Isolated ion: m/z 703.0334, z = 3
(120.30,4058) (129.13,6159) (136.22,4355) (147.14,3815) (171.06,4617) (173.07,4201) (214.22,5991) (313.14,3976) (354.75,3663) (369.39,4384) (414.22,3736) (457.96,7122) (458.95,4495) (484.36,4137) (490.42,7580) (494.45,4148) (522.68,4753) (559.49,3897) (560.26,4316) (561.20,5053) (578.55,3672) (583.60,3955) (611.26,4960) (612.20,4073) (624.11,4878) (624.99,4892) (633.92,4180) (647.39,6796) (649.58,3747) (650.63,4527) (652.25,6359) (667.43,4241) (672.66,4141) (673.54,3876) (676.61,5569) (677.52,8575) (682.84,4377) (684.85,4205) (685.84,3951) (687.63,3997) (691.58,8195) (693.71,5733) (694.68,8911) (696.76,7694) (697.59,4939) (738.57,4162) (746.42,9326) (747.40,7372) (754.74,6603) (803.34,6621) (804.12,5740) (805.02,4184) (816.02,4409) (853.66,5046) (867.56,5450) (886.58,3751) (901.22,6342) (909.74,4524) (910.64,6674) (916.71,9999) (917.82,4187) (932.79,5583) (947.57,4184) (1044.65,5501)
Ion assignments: 147.14 is y1, 484.36 is y4, 647.39 is y5, 746.42 is y6, 916.71 is y8, 1044.65 is y10, 754.74 is y14++, 853.66 is y16++, 910.64 is y17++, 561.20 is b11++, 624.99 is b13++, 120.30 is imm(F), 136.22 is imm(Y), 917.82 is y8 13C
Candidates:
* TSVNVVGD(cam)SFGAGIVYHLSK: 45%
* (cam)-TSVNVVGDSFGAGIVYHLSK: 25%
The fragments leave the site open.
Precursor neutral mass: 2106.078 Da

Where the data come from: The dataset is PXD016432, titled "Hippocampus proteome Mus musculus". Taxonomy: Mus musculus. Digestion enzyme: trypsin. Fragmentation: HCD; instrument: Orbitrap Fusion ETD. The fragment scans are low resolution (about ±0.5 m/z).